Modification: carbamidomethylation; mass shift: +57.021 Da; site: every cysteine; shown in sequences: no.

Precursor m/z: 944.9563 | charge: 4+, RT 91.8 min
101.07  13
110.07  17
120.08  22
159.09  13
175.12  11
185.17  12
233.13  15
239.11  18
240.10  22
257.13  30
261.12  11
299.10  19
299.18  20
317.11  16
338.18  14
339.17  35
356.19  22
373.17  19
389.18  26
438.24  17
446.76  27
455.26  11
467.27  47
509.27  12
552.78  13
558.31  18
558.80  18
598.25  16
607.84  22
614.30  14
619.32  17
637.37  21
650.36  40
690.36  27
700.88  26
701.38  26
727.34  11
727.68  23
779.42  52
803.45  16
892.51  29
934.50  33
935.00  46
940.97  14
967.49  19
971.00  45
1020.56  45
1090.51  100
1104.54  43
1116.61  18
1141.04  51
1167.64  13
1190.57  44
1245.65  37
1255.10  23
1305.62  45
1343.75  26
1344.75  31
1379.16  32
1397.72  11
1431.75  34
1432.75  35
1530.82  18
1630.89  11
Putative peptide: [+43.0058]-RVPAPTNLQFTEVTPESFRGTWDHGASDVSLYR
Confidence in the match: 35%
Next best: -
Precursor neutral mass: 3775.796 Da
Matched peaks: 1090.51 is y19(2+), 779.42 is b7, 1141.04 is y20(2+), 467.27 is b4, 1305.62 is y23(2+), 1020.56 is b9, 1190.57 is y21(2+), 1104.54 is y10, 1379.16 is y24(2+), 892.51 is b8, 446.76 is b8(2+), 690.36 is b12-18(2+), 727.68 is y19(3+) isotope, 1255.10 is y22(2+), 120.08 is imm(F), 356.19 is int(NLQ), 637.37 is y5, 299.18 is b2, 373.17 is int(ASDV), 967.49 is y9, 110.07 is imm(H), 338.18 is y2, 101.07 is imm(Q), 159.09 is imm(W), 1167.64 is b10, 552.78 is y10(2+), 727.34 is y19(3+), 1397.72 is b12, 175.12 is y1

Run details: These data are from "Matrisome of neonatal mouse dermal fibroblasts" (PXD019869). The sample was sourced from Mus musculus. Fibroblast-derived ECM decellularized (Triton X-100, ammonium hydroxide), solubilized in 8 M urea/DTT, deglycosylated, Lys-C/trypsin digested; nanoLC C18 120-min gradient, Orbitrap Velos Pro, data-dependent top-10 HCD. Sample details: material: extracellular matrix deposited by neonatal dermal fibroblasts; genotype: wild type; extract: decellularized matrix, urea solubilized, deglycosylated, Lys-C/trypsin digest. The protein sample was treated with trypsin for digestion. Run on LTQ Orbitrap Velos.